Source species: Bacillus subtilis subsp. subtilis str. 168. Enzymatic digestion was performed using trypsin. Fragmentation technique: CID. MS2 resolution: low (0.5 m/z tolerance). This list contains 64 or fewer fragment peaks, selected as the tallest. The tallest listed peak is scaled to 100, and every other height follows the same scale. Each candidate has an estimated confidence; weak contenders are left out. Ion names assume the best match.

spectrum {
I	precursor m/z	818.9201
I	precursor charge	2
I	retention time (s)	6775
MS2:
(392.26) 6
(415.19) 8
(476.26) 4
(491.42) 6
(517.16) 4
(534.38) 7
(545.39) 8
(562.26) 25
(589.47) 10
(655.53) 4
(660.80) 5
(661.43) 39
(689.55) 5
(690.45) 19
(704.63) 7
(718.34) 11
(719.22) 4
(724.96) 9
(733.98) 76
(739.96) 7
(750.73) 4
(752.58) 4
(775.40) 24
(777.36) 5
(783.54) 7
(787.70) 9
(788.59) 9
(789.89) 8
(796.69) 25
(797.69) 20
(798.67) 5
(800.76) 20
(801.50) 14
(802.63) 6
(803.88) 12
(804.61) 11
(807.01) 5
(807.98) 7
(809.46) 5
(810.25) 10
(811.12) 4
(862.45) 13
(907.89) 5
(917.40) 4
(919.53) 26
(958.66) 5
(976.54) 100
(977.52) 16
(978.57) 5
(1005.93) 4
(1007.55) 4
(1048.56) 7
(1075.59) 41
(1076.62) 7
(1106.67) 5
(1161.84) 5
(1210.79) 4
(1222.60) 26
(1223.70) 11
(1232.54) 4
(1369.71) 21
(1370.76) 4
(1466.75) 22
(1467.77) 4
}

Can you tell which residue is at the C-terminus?
Lysine (K)

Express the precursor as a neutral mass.
The calculation (m/z − 1.00728) × 2 returns 1635.826 Da.

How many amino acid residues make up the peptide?
A total of 16 residues.

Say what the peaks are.
y5+ 476.26; y6+ 589.47; y10+ 919.53; y11+ 976.54; y12+ 1075.59; y13+ 1222.60; y14+ 1369.71; y15+ 1466.75; y15++ 733.98; b3+ 415.19; b4+ 562.26; b5+ 661.43; b6+ 718.34; b10+ 1048.56; b12+ 1232.54; y15-H2O++ 724.96; a4+ 534.38; a6+ 690.45; b7+ or y8+ 775.40; y9+ or b8+ 862.45; prec-H2O++ 810.25; b6+ 13C 719.22; y11+ 13C 977.52; y12+ 13C 1076.62; y13+ 13C 1223.70; y14+ 13C 1370.76; y15+ 13C 1467.77

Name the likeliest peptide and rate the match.
1) [+57.0215]-IPFFVGGSADLAGSNK 85%

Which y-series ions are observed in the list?
y5, y6, y10, y11, y12, y13, y14 and y15.

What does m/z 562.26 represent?
m/z: 562.26 | Ion: b4+ | Description: the first 4 residues (IPFF), charge 1+

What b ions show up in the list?
b3, b4, b5, b6, b10 and b12.